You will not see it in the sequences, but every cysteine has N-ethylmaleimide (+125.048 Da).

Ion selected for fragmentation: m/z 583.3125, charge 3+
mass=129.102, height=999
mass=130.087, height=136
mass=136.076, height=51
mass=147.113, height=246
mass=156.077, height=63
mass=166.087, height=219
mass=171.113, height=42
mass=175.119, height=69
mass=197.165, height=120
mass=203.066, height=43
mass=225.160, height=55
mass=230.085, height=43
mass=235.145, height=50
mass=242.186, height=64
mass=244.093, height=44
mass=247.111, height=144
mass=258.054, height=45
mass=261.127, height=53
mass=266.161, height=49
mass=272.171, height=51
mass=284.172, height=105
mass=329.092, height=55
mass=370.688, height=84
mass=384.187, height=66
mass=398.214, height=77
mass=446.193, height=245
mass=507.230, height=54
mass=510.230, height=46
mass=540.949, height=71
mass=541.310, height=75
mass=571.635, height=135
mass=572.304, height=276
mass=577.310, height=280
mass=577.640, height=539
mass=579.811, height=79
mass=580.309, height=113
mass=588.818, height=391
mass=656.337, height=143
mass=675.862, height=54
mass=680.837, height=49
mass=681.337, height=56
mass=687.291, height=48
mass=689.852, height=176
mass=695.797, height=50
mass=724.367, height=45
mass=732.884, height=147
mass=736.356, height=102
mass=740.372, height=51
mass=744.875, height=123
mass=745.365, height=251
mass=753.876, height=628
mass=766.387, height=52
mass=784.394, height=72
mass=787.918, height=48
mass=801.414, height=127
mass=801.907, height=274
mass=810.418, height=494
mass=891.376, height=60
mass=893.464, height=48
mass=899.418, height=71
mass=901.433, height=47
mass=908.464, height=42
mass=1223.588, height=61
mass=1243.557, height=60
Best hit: KIQSDNRVYFVNHK [0.99]
Modified residues: none
Chemical formula: C78H122N24O22
Theoretical neutral mass: 1746.9166 Da
Mass error: -0.5 ppm
Share of listed intensity explained: 68%
Cleavages seen: 7 of 13
Explained peaks:
mass=129.102, height=999 = y1-H2O
mass=130.087, height=136 = y1-NH3
mass=136.076, height=51 = immonium Y
mass=147.113, height=246 = y1
mass=156.077, height=63 = ?
mass=166.087, height=219 = ?
mass=171.113, height=42 = ?
mass=175.119, height=69 = ?
mass=197.165, height=120 = ?
mass=203.066, height=43 = int. SD
mass=225.160, height=55 = b2-NH3
mass=230.085, height=43 = ?
mass=235.145, height=50 = ?
mass=242.186, height=64 = b2
mass=244.093, height=44 = ?
mass=247.111, height=144 = ?
mass=258.054, height=45 = ?
mass=261.127, height=53 = ?
mass=266.161, height=49 = y2-H2O
mass=272.171, height=51 = ?
mass=284.172, height=105 = y2
mass=329.092, height=55 = ?
mass=370.688, height=84 = ?
mass=384.187, height=66 = ?
mass=398.214, height=77 = y3
mass=446.193, height=245 = ?
mass=507.230, height=54 = ?
mass=510.230, height=46 = ?
mass=540.949, height=71 = ?
mass=541.310, height=75 = ?
mass=571.635, height=135 = ?
mass=572.304, height=276 = b5
mass=577.310, height=280 = precursor-H2O^3
mass=577.640, height=539 = precursor-NH3^3
mass=579.811, height=79 = ?
mass=580.309, height=113 = y9-NH3^2
mass=588.818, height=391 = y9^2
mass=656.337, height=143 = ?
mass=675.862, height=54 = b11^2
mass=680.837, height=49 = y11-H2O^2
mass=681.337, height=56 = y11-NH3^2
mass=687.291, height=48 = ?
mass=689.852, height=176 = y11^2
mass=695.797, height=50 = ?
mass=724.367, height=45 = b12-NH3^2
mass=732.884, height=147 = b12^2
mass=736.356, height=102 = ?
mass=740.372, height=51 = ?
mass=744.875, height=123 = y12-H2O^2
mass=745.365, height=251 = y12-NH3^2
mass=753.876, height=628 = y12^2
mass=766.387, height=52 = ?
mass=784.394, height=72 = ?
mass=787.918, height=48 = ?
mass=801.414, height=127 = b13^2
mass=801.907, height=274 = y13-NH3^2
mass=810.418, height=494 = y13^2
mass=891.376, height=60 = ?
mass=893.464, height=48 = ?
mass=899.418, height=71 = ?
mass=901.433, height=47 = ?
mass=908.464, height=42 = ?
mass=1223.588, height=61 = ?
mass=1243.557, height=60 = ?
Likely also present: VM(ox)IM(ox)TDQDQDGSHIK [z=3] - b2 247.111, b4 507.230, y5 541.310, y6 656.337, y7 784.394, y8 899.418, y11 1243.557

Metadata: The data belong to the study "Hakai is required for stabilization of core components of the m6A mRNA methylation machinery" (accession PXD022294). Organism: Drosophila melanogaster. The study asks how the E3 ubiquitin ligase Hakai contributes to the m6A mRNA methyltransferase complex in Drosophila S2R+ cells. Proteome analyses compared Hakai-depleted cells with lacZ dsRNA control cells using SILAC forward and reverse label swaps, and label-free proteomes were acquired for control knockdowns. Sample conditions: strain: S2R+; material: cells; genotype: control knockdown (lacZ dsRNA). Proteins were subjected to digestion with trypsin. Instrument: Q Exactive Plus (fragmentation by HCD).